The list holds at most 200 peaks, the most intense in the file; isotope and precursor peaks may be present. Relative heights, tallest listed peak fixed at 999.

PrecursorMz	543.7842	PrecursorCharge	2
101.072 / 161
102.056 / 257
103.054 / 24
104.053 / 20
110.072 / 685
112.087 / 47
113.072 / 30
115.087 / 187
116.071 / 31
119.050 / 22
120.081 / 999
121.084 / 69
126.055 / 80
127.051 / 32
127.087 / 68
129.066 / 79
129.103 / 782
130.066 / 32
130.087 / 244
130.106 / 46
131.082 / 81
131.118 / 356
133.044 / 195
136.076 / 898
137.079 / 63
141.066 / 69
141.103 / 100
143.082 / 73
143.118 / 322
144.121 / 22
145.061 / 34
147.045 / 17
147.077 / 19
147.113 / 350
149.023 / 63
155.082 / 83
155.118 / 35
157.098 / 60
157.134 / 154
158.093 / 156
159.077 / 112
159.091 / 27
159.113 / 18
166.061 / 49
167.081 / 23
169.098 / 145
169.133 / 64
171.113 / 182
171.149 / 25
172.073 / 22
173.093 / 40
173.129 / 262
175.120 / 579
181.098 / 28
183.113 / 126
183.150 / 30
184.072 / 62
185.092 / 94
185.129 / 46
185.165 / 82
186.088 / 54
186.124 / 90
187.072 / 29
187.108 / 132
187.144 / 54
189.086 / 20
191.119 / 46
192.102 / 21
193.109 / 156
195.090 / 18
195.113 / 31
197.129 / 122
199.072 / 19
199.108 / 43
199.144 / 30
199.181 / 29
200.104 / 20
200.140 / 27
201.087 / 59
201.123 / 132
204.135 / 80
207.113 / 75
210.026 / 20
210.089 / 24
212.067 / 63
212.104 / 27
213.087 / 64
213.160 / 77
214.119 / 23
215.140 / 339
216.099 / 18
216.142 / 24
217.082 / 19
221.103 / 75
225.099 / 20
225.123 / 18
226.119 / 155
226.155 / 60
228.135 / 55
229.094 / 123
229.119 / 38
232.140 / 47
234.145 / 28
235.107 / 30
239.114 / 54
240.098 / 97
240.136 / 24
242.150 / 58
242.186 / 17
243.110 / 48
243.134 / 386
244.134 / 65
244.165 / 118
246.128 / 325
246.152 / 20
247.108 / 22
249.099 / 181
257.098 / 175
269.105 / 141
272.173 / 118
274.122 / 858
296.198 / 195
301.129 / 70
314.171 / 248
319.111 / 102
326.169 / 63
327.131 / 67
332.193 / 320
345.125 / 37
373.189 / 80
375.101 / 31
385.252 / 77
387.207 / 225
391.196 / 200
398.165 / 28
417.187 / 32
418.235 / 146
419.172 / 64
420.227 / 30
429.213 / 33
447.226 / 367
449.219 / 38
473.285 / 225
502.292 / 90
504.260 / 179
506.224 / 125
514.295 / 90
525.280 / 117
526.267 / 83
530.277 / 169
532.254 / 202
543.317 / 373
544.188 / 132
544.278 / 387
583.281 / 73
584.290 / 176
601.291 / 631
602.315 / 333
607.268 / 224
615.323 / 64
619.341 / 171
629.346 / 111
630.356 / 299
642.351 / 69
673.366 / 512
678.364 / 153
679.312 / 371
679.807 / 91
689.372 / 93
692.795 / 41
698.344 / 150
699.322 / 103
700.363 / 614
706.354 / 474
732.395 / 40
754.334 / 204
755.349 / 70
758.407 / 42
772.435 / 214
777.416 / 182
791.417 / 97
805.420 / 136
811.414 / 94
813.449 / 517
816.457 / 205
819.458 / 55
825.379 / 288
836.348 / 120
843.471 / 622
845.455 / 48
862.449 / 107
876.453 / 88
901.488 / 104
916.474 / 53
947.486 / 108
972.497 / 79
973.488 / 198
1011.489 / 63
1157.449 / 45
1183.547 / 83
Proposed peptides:
1. IC[+57.0215]LVGPN[+0.9840]GAGK, fairly confident
PTMs: carbamidomethylation on C2 and deamidation on N7
Formula: C46H79N13O15S
Mass error: -0.1 ppm
Explained intensity: 21%
Bonds covered: 7 of 10
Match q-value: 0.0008
Source protein: ABC transporter, putative (Tb10.61.0840, Q387W0)
Organism: Trypanosoma brucei
Observed mass: 1085.554 Da
Assignments:
147.113,y1 +K
204.135,y2 +G
332.193,y4 +GA
601.291,y7 +GPN[+0.9840]
700.363,y8 +V
813.449,y9 +L
973.488,y10 +C[+57.0215]
274.122,b2 +IC[+57.0215]
387.207,b3 +L
129.103,y1-H2O
130.087,y1-NH3
186.124,y2-H2O
187.108,y2-NH3
246.128,a2
186.088,int GAG
327.131,int GPN[+0.9840]G
373.189,int C[+57.0215]LV
398.165,int PN[+0.9840]GAG
133.044,immonium C(cam)
130.106,y1-H2O isotope

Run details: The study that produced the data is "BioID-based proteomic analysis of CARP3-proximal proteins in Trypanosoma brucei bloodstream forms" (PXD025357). The sample derives from Trypanosoma brucei. Sample details: material: cells; time: bloodstream form. Digest: trypsin. The mass spectrometer was Q Exactive. These are deconvoluted peaks, so an ion of higher charge, the precursor included, can appear at its 1+ m/z.